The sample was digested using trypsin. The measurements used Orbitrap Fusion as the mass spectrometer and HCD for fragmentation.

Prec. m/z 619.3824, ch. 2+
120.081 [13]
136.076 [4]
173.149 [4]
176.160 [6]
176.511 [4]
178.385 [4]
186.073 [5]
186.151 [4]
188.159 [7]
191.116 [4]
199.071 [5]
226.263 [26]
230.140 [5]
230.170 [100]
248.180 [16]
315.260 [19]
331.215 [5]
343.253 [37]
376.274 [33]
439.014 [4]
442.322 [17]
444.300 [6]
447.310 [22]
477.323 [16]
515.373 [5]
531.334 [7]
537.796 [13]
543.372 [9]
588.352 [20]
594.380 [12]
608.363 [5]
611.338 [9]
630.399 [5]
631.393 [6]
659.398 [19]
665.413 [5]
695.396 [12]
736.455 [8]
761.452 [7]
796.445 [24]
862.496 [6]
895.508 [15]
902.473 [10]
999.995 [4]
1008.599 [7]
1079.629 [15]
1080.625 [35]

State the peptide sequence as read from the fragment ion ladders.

A neutral mass of 1236.750 Da follows from the precursor at m/z 619.3824 with charge 2+.

y series, reading in from the C-terminus, initial value water plus a proton (19.018):
y1 376.274: +357.256 = K(+229.16)
y2 477.323: +101.049 = T
y3 608.363: +131.040 = M
y4 695.396: +87.033 = S
y5 796.445: +101.049 = T
y6 895.508: +99.063 = V
From the final y ion to the whole peptide (MH+): 342.25 = L/I with the terminal +229.16

b series (read from the N-terminus; start 1.007, a proton):
b1 343.253: +342.246 = L/I with the terminal +229.16
b2 442.322: +99.069 = V
b3 543.372: +101.050 = T
b4 630.399: +87.027 = S
b5 761.452: +131.053 = M
b6 862.496: +101.044 = T
Going from the last b ion to the whole peptide (MH+ minus water): 357.25 = K(+229.16)

The assignment is [TMT6plex]-LVTSMTK[TMT6plex], and calculation gives its mass as 1236.752 Da. The mass differences alone cannot distinguish L from I.

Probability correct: 99%
Labelled peaks:
whole tag 230.170
b1+ 343.253
y1+ 376.274
y5+ 796.445
a1+ 315.260
b2+ 442.322
y2+ 477.323
y6+ 895.508
y4+ 695.396
b3+ 543.372
b5+ 761.452
b6+ 862.496
a3+ 515.373
y3+ 608.363
b4+ 630.399